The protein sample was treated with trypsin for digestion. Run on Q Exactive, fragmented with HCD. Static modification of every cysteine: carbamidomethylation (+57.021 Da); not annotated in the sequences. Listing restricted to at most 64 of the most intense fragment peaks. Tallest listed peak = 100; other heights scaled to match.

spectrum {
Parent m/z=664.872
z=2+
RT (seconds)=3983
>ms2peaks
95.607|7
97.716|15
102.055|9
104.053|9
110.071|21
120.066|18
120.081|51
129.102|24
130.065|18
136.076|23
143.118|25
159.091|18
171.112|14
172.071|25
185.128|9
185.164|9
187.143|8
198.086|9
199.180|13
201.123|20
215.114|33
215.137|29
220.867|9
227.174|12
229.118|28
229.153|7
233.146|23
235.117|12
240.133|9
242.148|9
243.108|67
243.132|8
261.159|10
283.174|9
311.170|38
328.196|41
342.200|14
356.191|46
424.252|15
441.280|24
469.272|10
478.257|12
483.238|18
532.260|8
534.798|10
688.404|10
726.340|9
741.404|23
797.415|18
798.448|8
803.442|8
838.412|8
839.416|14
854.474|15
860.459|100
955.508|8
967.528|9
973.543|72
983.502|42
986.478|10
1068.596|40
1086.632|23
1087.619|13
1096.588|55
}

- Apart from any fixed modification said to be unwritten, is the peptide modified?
  The answer is no.

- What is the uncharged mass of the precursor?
  The value is 1327.729 Da, the product of (m/z − 1.00728) and 2.

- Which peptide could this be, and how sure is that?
  1. GGGALLGDRWILT [0.99]

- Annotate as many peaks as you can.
  860.46 [y7], 973.54 [y8], 243.11 [b4], 1096.59 [b11], 356.19 [b5], 983.50 [b10], 328.20 [a5], 1068.60 [a11], 215.11 [a4], 215.14 [y2-H2O], 143.12 [internal LG-CO], 172.07 [b3], 441.28 [a6], 233.15 [y2], 1086.63 [y9], 120.07 [y1], 797.42 [b9], 159.09 [immonium W], 171.11 [internal LG], 199.18 [internal LL-CO], 227.17 [internal LL], 469.27 [b6], 688.40 [y5], 242.15 [internal GAL], 102.06 [y1-H2O], 185.13 [internal AL], 803.44 [y6], 955.51 [a10]